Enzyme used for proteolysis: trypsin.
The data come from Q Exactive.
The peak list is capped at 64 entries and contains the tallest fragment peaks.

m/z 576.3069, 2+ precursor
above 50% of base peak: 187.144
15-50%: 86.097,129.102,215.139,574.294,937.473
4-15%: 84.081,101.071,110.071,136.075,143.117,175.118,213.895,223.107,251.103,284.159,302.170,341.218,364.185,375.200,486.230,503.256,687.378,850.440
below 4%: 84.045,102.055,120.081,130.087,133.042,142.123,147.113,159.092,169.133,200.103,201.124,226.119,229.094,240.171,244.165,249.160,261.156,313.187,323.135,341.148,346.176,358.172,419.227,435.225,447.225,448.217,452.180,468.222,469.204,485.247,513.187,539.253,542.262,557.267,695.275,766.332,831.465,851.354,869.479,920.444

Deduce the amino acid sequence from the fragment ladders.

The uncharged mass of the precursor at m/z 576.3069 (2+) is 1150.599 Da.

Reading the y ions from the C-terminus, with water plus a proton (19.018) as the start:
y1 147.113: +128.095 = K
y2 261.156: +114.043 = N
y3 375.200: +114.044 = N
y4 503.256: +128.056 = Q
y5 574.294: +71.038 = A
y6 687.378: +113.084 = L/I
y7 850.440: +163.062 = Y
y8 937.473: +87.033 = S
Difference between MH+ and the last y ion: 214.13 = a gap, perhaps L/I + T

b series from the N-terminal end, starting value H+ (1.007):
b2 215.139: +214.132 = a gap, perhaps L/I + T
b3 302.170: +87.031 = S

These steps get as far as <gap 214.132>SYLAQNNK, leaving the gaps open. L = Leu or Ile.

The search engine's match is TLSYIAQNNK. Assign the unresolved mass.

214.132 Da is TL, whose residues add up to 214.132.
Calculated mass 1150.598 Da; observed 1150.599 Da.

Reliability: almost certain
Fragment ions: {"84.045": "Imm-Q-NH3", "84.081": "Imm-K-NH3", "86.097": "Imm-L/I", "101.071": "Imm-Q", "129.102": "y1-H2O", "130.087": "y1-NH3", "136.075": "Imm-Y", "147.113": "y1", "187.144": "a2", "200.103": "AQ internal", "201.124": "LS internal", "215.139": "b2", "223.107": "SY-CO internal", "229.094": "NN internal", "251.103": "SY internal", "261.156": "y2", "284.159": "b3-H2O", "302.170": "b3", "313.187": "IAQ internal", "346.176": "LSY-H2O internal", "358.172": "y3-NH3", "364.185": "LSY internal", "375.200": "y3", "435.225": "SYIA internal", "447.225": "b4-H2O", "485.247": "y4-H2O", "486.230": "y4-NH3", "503.256": "y4", "557.267": "y5-NH3", "574.294": "y5", "687.378": "y6", "850.440": "y7", "920.444": "y8-NH3", "937.473": "y8"}
Probable co-eluting peptide: HGASC[Carbamidomethyl]PVGLGVSC[Carbamidomethyl]SADR/3 at m/z 577.26, with y1 175.118, y4 448.217, b5 513.187, y6 695.275, b8 766.332